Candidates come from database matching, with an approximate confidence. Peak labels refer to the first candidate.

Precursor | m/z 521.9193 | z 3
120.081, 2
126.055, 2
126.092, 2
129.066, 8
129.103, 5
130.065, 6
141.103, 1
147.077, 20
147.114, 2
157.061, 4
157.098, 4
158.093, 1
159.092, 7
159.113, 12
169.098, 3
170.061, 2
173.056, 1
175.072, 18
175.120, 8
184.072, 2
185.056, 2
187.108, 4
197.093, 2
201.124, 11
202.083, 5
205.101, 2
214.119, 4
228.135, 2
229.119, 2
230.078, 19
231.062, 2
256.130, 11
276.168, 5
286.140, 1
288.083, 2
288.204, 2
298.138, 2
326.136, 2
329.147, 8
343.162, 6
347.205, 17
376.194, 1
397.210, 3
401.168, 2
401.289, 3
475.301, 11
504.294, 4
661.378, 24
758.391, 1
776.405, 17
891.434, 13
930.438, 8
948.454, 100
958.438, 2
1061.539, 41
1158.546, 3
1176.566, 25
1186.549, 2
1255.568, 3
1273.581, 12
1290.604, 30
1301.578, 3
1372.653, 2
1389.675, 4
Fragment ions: y1 (175.12), y2 (276.17), y3 (347.21), y4 (475.30), y5 (661.38), y6 (776.41), y7 (891.43), y8 (948.45), y9 (1061.54), y10 (1176.57), y11 (1290.60), y12 (1389.68), b2 (175.07), y1-NH3 (158.09), y6-H2O (758.39), y8-H2O (930.44), y10-H2O (1158.55), y11-NH3 (1273.58), y12-NH3 (1372.65), b2-H2O (157.06), b3-H2O (256.13), a2 (147.08), internal-SV-CO (159.11), internal-SV-H2O (169.10), internal-GD (173.06), internal-SV (187.11), internal-DI-CO (201.12), internal-ND-CO (202.08), internal-VN (214.12), internal-DI (229.12), internal-ND (230.08), internal-DD (231.06), internal-DIG (286.14), internal-GDD (288.08), internal-VND (329.15), internal-NDI (343.16), internal-DIGD (401.17), imm W (159.09)
Putative peptide: SSVNDIGDDWKATR
Reliability: 99%
Other possibilities: none found
Modifications: none
Chemical formula: C65H102N20O25
Explained intensity: 87%
From protein: Avidin (AVD, P02701)
Taxon: Gallus gallus
Order not fixed by the main ion series: none

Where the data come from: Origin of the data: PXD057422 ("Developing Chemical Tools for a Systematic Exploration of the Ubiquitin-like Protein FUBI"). The biological source of the sample is Homo sapiens. Experimental condition: strain: HEK293T; material: cell lysate pulldown; extract: neutravidin affinity pulldown. Digestion of the proteins employed trypsin. Data acquired on Orbitrap Exploris 480. Peaks come from MaxQuant's processed lists, in which most multiply charged fragments are given as 1+.